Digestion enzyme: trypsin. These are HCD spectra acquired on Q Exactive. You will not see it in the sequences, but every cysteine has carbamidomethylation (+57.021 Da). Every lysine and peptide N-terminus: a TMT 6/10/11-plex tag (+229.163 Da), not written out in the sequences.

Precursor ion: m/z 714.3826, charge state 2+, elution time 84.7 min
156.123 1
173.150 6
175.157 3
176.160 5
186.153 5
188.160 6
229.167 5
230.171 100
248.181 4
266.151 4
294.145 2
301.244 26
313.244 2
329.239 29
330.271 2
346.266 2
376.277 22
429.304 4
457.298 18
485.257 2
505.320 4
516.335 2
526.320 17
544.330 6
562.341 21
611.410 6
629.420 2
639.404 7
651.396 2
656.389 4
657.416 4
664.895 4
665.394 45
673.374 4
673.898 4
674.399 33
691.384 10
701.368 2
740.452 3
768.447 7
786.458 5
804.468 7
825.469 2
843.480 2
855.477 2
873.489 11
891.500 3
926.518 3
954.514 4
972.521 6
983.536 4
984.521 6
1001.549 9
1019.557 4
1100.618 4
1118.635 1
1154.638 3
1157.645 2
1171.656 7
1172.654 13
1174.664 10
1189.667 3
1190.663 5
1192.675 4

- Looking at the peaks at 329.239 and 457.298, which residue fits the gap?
  Gap: 128.059 | Match: glutamine (Q) | Residue mass: 128.059

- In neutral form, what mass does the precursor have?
  Result 1426.751 Da; calc: (m/z − 1.00728) × 2.

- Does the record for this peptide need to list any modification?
  Yes. Present: phosphorylation on S3.

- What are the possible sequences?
  VQS[Phospho]LEGEK
Match confidence: near certain

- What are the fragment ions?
  230.17  whole tag
301.24  a1+
329.24  b1+
376.28  y1+
429.30  a2+
457.30  b2+
505.32  y2+
526.32  b3-H3PO4+
544.33  y3-H2O+
562.34  y3+
639.40  b4-H3PO4+
665.39  precursor-H3PO4++
673.37  y4-H2O+
691.38  y4+
768.45  b5-H3PO4+
786.46  y5-H2O+
804.47  y5+
825.47  b6-H3PO4+
873.49  y6-H3PO4+
954.51  b7-H3PO4+
1001.55  y7-H3PO4+